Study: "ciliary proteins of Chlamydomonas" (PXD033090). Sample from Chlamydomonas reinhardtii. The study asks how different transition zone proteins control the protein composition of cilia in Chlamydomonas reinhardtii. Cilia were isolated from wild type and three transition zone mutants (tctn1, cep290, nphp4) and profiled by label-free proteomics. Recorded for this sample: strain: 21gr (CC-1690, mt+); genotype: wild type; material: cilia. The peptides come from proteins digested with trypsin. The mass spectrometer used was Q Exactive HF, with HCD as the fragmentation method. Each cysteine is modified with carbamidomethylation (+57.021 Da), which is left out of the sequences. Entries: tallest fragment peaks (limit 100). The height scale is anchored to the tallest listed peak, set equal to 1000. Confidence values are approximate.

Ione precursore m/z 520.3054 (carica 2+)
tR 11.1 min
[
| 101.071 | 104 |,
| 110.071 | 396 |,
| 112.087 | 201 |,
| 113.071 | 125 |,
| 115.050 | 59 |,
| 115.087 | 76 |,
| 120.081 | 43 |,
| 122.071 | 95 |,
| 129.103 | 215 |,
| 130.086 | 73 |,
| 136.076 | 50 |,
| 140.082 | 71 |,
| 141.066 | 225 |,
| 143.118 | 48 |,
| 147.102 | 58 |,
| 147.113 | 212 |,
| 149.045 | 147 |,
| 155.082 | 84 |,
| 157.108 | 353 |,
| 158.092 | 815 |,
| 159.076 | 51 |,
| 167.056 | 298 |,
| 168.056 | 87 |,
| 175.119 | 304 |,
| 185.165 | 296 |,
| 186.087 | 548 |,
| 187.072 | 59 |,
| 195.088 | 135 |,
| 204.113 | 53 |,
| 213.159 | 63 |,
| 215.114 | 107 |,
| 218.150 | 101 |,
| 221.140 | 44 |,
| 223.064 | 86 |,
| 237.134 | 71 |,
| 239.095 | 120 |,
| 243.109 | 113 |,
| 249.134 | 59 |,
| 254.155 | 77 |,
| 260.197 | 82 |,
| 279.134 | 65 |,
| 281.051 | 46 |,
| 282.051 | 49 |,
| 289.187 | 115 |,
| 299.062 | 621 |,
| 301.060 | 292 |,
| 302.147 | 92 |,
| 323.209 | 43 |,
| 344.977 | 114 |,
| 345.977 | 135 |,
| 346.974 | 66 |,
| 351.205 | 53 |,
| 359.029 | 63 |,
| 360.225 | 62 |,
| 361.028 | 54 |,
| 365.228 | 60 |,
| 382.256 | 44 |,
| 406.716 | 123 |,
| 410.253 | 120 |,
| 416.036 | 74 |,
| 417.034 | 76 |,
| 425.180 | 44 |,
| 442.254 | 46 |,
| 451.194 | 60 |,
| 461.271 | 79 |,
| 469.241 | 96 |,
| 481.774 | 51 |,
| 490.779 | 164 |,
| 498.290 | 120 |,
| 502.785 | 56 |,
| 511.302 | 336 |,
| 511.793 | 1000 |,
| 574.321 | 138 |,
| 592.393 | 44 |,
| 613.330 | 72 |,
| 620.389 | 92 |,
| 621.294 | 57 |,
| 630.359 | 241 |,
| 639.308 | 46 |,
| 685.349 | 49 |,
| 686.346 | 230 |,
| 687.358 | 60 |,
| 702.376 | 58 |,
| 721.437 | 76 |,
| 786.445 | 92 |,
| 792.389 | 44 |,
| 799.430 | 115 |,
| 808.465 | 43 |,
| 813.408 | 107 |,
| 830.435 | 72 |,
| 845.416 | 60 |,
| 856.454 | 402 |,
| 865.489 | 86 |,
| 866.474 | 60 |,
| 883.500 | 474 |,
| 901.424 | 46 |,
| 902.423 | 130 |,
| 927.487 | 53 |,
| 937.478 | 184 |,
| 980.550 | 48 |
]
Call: RPGVPLTSGR [99%]
Modified residues: none
Elemental formula: C44H78N16O13
Calculated mass: 1038.5934 Da
Error: +2.7 ppm
Cleavages seen: 8 of 9
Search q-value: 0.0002
Organism: Chlamydomonas reinhardtii
Precursor neutral mass: 1038.596 Da
Order not fixed by the main ion series: G3-V4
Matched peaks: p-NH3²⁺ (511.793); y1-NH3 (158.092); y9 (883.500); y1-H2O (157.108); p-H2O²⁺ (511.302); y1 (175.119); y6 (630.359); immonium R-NH3 (112.087); b4 (410.253); y2-NH3 (215.114); y3-NH3 (302.147); y8 (786.445); b6 (620.389); b9 (865.489); b5²⁺ (254.155); b7 (721.437); y6-NH3 (613.330); b2-NH3 (237.134); y9-NH3 (866.474); internal PGVP (351.205); y9²⁺ (442.254); a6 (592.393); a4 (382.256); b8 (808.465)